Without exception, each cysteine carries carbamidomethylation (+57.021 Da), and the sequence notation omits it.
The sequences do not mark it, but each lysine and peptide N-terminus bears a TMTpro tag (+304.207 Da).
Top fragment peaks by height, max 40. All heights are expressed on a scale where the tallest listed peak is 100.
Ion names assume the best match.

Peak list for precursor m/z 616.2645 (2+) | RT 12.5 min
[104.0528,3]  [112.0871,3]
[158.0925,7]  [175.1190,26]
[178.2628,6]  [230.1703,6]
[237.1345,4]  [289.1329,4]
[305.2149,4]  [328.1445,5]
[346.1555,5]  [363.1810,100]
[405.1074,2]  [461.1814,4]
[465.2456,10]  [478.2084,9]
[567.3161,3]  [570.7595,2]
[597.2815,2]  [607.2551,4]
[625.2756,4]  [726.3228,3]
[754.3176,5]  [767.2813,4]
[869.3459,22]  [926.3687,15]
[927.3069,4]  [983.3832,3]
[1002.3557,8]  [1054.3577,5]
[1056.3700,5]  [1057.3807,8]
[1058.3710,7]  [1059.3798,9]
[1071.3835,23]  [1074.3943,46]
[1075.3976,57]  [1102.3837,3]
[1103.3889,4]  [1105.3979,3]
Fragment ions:
mz,ion
175.1190,y1
363.1810,y3
478.2084,y4
607.2551,y5
767.2813,y6
465.2456,b1
625.2756,b2
754.3176,b3
869.3459,b4
926.3687,b5
158.0925,y1-NH3
289.1329,y2-NH3
346.1555,y3-NH3
461.1814,y4-NH3
597.2815,a2
726.3228,a3
405.1074,CED internal
104.0528,imm. M
112.0871,imm. R-NH3
305.2149,tag ion
Hits:
1. CCEDGMR: 99%
Share of listed intensity explained: 53%; Cleavages seen: 6 of 6; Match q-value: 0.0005; Precursor neutral mass: 1230.514 Da; Residues whose order the peaks leave open: none

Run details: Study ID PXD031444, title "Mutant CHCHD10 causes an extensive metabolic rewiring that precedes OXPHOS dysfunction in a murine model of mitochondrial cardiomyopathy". This one is from Mus musculus. Digestion protease: trypsin. Mass spectrometer: Orbitrap Fusion Lumos. Fragmentation method: HCD.